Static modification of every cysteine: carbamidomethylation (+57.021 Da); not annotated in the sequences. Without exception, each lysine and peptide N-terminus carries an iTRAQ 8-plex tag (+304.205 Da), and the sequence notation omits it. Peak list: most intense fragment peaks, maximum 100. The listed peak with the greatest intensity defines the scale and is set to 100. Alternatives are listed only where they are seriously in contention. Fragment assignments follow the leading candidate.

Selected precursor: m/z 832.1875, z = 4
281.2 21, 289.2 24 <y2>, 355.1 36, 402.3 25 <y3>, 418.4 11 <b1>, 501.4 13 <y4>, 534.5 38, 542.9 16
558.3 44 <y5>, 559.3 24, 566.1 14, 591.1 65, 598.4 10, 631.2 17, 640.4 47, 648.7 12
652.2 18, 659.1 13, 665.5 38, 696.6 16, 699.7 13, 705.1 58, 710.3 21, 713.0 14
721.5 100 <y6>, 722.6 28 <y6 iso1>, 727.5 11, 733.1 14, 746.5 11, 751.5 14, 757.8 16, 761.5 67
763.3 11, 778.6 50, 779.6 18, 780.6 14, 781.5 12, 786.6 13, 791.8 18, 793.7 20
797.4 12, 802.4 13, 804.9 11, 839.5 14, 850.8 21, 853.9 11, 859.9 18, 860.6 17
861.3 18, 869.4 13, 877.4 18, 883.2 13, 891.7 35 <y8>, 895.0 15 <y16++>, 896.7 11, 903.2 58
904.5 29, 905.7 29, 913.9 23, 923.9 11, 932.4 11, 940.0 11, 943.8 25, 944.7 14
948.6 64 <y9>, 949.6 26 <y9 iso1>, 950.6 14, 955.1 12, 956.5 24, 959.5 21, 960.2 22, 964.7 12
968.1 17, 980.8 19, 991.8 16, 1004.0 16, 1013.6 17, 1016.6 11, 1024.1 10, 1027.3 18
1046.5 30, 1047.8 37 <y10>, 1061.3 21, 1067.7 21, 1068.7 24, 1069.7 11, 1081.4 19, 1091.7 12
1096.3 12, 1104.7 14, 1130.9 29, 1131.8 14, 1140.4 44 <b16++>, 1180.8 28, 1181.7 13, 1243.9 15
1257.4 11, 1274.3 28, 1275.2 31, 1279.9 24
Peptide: LM[Dioxidation]EPIYLVEIQCPEQVVGGIYGVLNR
Est. probability: 0.35
Not ruled out: something else, 0.65
Precursor neutral mass: 3324.721 Da

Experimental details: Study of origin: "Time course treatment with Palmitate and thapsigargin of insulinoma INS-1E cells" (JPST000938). The analysed material came from Rattus rattus. The sample: material: INS-1E insulinoma cells; strain: INS-1E. Proteolysis was carried out with trypsin. Measured on LTQ Orbitrap Velos (CID). Fragment m/z values are accurate only to about 0.5.